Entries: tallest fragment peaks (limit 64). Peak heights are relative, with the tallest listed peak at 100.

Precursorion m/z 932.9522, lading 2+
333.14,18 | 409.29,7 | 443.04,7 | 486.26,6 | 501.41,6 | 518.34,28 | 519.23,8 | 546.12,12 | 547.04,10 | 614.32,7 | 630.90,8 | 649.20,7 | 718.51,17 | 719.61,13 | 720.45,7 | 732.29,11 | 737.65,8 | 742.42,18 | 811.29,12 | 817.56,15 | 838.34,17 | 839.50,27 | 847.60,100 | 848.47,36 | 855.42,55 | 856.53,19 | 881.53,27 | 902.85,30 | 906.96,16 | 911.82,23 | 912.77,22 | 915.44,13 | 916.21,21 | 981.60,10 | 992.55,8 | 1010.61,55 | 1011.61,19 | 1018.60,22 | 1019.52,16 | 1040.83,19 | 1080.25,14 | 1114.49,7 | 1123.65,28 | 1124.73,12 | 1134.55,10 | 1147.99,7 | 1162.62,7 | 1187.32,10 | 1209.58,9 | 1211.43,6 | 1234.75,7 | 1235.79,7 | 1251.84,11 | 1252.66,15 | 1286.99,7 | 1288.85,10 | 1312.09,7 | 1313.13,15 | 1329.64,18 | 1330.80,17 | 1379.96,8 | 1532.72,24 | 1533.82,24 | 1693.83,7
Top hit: (+43.01)-QQWQQLYDTLNAWK, probability 0.90
Modified residues: carbamylation on the N-terminus; Formula: C85H121N23O25; Mass error: -0.3 ppm; Matched intensity: 55%; Backbone bonds with an ion: 9 of 13; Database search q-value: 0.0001; Measured neutral mass: 1863.890 Da
Peaks accounted for:
m/z 333.14: y2
m/z 518.34: y4
m/z 732.29: y6
m/z 847.60: y7
m/z 1010.61: y8
m/z 1123.65: y9
m/z 1251.84: y10
m/z 1379.96: y11
m/z 1693.83: y13
m/z 486.26: b3
m/z 742.42: b5
m/z 855.42: b6
m/z 1018.60: b7
m/z 1532.72: b12
m/z 501.41: y4-NH3
m/z 992.55: y8-H2O
m/z 838.34: b6-NH3
m/z 1329.64: b10-H2O
m/z 519.23: y4 M+1
m/z 848.47: y7 M+1
m/z 856.53: b6 M+1
m/z 1011.61: y8 M+1
m/z 1019.52: b7 M+1
m/z 1124.73: y9 M+1
m/z 1330.80: b10-H2O M+1
m/z 1533.82: b12 M+1

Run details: The study's record names Homo sapiens and Mus musculus. Sample conditions: method: CID, ion trap MS/MS peak list (MaxQuant). The sample was digested using trypsin. Fragment masses are of low resolution, good to about 0.5 m/z.